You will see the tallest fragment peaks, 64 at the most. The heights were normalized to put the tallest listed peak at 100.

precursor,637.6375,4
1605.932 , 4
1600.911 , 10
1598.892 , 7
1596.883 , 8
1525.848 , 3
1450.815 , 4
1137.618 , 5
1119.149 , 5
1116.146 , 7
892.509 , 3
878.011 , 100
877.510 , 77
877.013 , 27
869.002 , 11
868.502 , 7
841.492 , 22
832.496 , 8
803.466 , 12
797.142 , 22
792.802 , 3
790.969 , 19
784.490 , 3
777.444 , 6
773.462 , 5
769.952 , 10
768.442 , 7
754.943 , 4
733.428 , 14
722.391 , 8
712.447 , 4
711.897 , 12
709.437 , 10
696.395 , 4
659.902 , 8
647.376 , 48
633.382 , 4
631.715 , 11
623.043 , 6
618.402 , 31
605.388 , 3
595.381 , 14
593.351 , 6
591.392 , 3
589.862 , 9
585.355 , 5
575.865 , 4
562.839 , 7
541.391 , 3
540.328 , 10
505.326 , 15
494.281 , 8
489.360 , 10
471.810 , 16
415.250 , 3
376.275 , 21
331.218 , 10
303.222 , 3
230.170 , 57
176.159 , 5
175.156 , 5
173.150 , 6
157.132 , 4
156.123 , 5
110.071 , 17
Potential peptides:
1. [+229.1629]-ANVAK[+229.1629]PGLVDDFEK[+229.1629]K[+229.1629]	probable, 90%
Modifications: a TMT 6/10/11-plex tag on the N-terminus, a TMT 6/10/11-plex tag on K5, a TMT 6/10/11-plex tag on K14 and a TMT 6/10/11-plex tag on K15
Formula: C105[13C]16H199N23[15N]4O31
Monoisotopic mass: 2546.5243 Da
Precursor error: -1.4 ppm
Matched intensity: 20%
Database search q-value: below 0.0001
From protein: ATP synthase peripheral stalk subunit d, mitochondrial (Atp5pd, Q9DCX2)
Location: 59-73
Species: Mus musculus
Neutral mass: 2546.521 Da
Order not fixed by the main ion series: A1-N2, V3-A4, G7-L8, V9-D10, F12-K14
Labelled peaks: 230.170 [whole tag], 376.275 [y1], 415.250 [b2], 471.810 [b5^2], 505.326 [y4^2], 562.839 [y5^2], 585.355 [b4], 605.388 [b8^2], 633.382 [parent-NH3^4], 754.943 [y9^2], 769.952 [b11^2], 803.466 [y10^2], 1605.932 [y10]
Probable co-eluting peptide: [+229.1629]-TYVEK[+229.1629]VDELK[+229.1629] [z=3] - 489.360 [y2], 494.281 [b2], 593.351 [b3], 618.402 [y3], 722.391 [b4], 733.428 [y4], 832.496 [y5]

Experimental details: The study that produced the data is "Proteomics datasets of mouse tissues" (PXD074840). Species sampled: Mus musculus. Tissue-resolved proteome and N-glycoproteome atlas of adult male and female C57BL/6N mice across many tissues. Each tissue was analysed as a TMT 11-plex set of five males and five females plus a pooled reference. Sample details: strain: C57BL/6N; sex: male and female mixed in TMT set. Digestion of the proteins employed trypsin. Spectra were recorded on Orbitrap Exploris 240 using HCD fragmentation.